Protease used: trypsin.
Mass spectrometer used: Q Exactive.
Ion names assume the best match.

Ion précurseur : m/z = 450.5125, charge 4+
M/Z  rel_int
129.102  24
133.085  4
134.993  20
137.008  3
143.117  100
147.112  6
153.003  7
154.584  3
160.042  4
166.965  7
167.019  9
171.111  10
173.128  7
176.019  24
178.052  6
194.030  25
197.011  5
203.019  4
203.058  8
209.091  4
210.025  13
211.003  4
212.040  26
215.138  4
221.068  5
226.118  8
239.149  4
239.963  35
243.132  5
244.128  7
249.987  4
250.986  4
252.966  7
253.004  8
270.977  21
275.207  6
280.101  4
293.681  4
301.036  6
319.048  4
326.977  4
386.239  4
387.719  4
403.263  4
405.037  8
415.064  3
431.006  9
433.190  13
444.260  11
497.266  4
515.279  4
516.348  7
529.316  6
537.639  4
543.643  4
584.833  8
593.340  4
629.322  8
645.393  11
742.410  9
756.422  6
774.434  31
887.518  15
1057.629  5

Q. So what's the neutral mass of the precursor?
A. 1798.021 Da, the result of (m/z minus 1.00728) times 4.

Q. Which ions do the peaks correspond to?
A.
  143.117 a2
  774.434 y6
  129.102 y1-H2O
  887.518 y7
  444.260 y7++
  645.393 y5
  171.111 b2
  742.410 b7
  584.833 y10-NH3++
  244.128 internal DK
  516.348 y4
  756.422 y6-H2O
  275.207 y2
  529.316 y9++
  147.112 y1
  243.132 internal IE
  1057.629 y9
  386.239 y3-NH3
  403.263 y3
  593.340 y10++
  543.643 y14+++
  215.138 internal IE-CO
  387.719 y6++
  515.279 b5
  497.266 b5-H2O

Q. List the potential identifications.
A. GIDKTVQGLIEELQKK (prob. 99%)

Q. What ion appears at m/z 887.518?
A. The annotation at m/z 887.518 is y7, which stands for the last 7 residues (IEELQKK), charge 1+.

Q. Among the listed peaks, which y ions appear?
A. y1, y2, y3, y4, y5, y6, y7, y9, y10 and y14.

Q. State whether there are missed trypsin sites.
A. The count is 2, after K4 and K15.

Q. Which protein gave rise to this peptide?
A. Chaperonin 60 subunit alpha 1, chloroplastic (CPN60A1, P21238), residues 163 to 178 (not unique: other genes encoding it, 1).